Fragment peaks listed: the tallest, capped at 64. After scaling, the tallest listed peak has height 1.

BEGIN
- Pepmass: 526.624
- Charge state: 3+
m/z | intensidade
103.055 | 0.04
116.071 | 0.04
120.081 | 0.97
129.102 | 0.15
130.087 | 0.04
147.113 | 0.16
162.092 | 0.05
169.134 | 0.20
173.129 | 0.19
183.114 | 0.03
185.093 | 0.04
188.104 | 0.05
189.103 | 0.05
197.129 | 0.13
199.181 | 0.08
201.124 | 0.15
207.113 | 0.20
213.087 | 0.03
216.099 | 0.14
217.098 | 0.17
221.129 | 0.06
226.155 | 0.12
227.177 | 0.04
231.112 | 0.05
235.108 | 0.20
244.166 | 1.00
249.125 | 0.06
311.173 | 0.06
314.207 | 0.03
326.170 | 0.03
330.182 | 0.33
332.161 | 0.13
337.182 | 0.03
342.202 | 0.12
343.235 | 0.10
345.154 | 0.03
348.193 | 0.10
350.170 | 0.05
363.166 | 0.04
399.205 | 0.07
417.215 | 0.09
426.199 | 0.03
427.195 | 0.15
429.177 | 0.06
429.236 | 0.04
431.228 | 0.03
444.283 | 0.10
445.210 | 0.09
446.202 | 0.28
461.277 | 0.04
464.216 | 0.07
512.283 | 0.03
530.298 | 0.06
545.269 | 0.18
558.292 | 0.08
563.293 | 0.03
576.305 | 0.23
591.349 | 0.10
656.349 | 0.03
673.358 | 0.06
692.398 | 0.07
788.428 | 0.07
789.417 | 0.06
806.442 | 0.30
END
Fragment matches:
  120.08 Imm-F
  129.10 y1-H2O
  130.09 y1-NH3
  147.11 y1
  169.13 internal-PV-CO
  173.13 internal-SI-CO
  183.11 internal-SI-H2O
  185.09 internal-DP-CO
  188.10 internal-NT-CO
  197.13 internal-PV
  199.18 internal-IL-CO
  201.12 internal-SI
  207.11 a2
  213.09 internal-DP
  216.10 internal-NT
  217.10 b2-H2O
  221.13 internal-TF-CO
  226.16 y2-H2O
  227.18 internal-IL
  231.11 internal-TF-H2O
  235.11 b2
  244.17 y2
  249.13 internal-TF
  311.17 internal-PVN
  314.21 internal-SIL
  326.17 internal-LDP
  330.18 b3-H2O
  332.16 internal-TFT-H2O
  342.20 internal-ILD
  343.24 y3
  345.15 internal-NTF-H2O
  348.19 b3
  350.17 internal-TFT
  363.17 internal-NTF
  426.20 internal-DPVN
  429.24 internal-SILD
  444.28 y4
  461.28 b4
  464.22 internal-NTFT
  558.29 b5-H2O
  576.31 b5
  591.35 y5
  673.36 b6
  692.40 y6
  788.43 y7-H2O
  789.42 y7-NH3
  806.44 y7
Candidate sequences: {"FSILDPVNTFTVPK": "99%"}
Chemical formula: C75H116N16O21
Theoretical neutral mass: 1576.8501 Da
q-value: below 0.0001
Source protein: Probable NADH-dependent butanol dehydrogenase 1 (yugJ, O05239)
Residues: 172-185
Taxon: Bacillus subtilis
Stretches of unproven order: F1-S2

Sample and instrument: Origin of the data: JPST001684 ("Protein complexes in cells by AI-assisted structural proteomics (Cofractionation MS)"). The specimen is from Bacillus subtilis subsp. subtilis str. 168. Sample conditions: strain: 168. Protein digestion was performed with trypsin. Data acquired on Q Exactive.